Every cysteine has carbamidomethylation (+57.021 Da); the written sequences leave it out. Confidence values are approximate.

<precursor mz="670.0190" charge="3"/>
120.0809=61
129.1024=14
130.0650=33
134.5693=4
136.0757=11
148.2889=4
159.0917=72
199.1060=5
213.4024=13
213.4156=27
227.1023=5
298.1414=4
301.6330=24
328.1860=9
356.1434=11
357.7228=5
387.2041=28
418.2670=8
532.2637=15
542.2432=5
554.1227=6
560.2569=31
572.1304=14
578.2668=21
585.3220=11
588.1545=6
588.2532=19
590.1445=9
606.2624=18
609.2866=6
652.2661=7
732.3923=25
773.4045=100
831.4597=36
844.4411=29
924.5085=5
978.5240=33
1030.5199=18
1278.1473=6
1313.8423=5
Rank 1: KEDLVFVFWAPEEASLK [0.90]
Mods: none
Molecular formula: C96H142N20O27
Calculated mass: 2007.0353 Da
Share of listed intensity explained: 61%
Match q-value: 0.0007
Measured neutral mass: 2007.035 Da
Peak identities:
120.0809=61 imm F
129.1024=14 y1-H2O
130.0650=33 unknown
134.5693=4 unknown
136.0757=11 unknown
148.2889=4 unknown
159.0917=72 imm W
199.1060=5 internal PE-CO
213.4024=13 unknown
213.4156=27 unknown
227.1023=5 internal PE
298.1414=4 internal APE
301.6330=24 unknown
328.1860=9 internal DLV
356.1434=11 b3-NH3
357.7228=5 unknown
387.2041=28 y7^2
418.2670=8 y4
532.2637=15 unknown
542.2432=5 unknown
554.1227=6 unknown
560.2569=31 unknown
572.1304=14 unknown
578.2668=21 unknown
585.3220=11 b5
588.1545=6 unknown
588.2532=19 unknown
590.1445=9 unknown
606.2624=18 unknown
609.2866=6 unknown
652.2661=7 unknown
732.3923=25 b6
773.4045=100 y7
831.4597=36 b7
844.4411=29 y8
924.5085=5 unknown
978.5240=33 b8
1030.5199=18 y9
1278.1473=6 unknown
1313.8423=5 unknown

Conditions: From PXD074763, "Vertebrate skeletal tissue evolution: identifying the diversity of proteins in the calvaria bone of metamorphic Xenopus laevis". The sample material stems from Xenopus laevis. Stage NF60 calvaria cleaned with collagenase/trypsin and dried, chondroitinase-treated, then extracted sequentially with 4 M guanidine (E1) and 0.5 M EDTA (E2). SP3 cleanup and trypsin digestion, reversed-phase nanoLC on UltiMate 3000 with Q Exactive HF-X, HCD. Sample details: material: calvaria bone (frontoparietal); time: stage NF60 (metamorphic tadpole). Proteins were proteolysed with trypsin. The experiment used Q Exactive HF-X as its mass spectrometer. Where isotope peaks gave a fragment's charge, it was converted to its singly charged m/z.